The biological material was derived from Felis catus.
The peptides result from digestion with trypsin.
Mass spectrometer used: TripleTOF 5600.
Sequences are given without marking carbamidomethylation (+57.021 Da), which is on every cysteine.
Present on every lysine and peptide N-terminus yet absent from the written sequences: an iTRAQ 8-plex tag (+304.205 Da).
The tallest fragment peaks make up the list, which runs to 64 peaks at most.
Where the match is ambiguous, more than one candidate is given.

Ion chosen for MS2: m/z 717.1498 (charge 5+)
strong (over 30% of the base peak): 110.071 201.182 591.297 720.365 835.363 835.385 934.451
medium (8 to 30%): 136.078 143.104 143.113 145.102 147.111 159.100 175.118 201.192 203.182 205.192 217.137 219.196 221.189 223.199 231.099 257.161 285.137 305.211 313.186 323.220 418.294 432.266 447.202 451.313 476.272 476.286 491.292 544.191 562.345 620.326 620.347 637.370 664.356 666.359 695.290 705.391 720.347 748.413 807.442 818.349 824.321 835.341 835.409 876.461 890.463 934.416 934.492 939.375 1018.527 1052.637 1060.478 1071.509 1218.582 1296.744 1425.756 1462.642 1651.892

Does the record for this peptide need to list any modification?
No, there is none to report.

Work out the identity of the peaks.
175.118	y1+
476.286	y4+
720.347	y6+
835.385	y7+
934.451	y8+
1071.509	y9+
1218.582	y10+
1462.642	y12+
491.292	b1+
620.326	b2+
1052.637	b3+
1296.744	b5+
1651.892	b8+
664.356	b11+++
257.161	y2-NH3+
818.349	y7-NH3+
110.071	H immonium
305.211	tag ion

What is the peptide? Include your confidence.
WEKPFEPEHTTEEDFHVDEDTTVR - 99%

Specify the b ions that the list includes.
b1, b2, b3, b5, b8 and b11.

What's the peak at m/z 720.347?
The peak at m/z 720.347 is the ion y6+, which here means the last 6 residues (EDTTVR), charge 1+.

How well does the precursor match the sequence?
The computed m/z is 717.1514; the error is therefore -2.3 ppm.

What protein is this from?
Serpin domain-containing protein (SERPINA4, A0ABI7Y024), residues 285 to 308.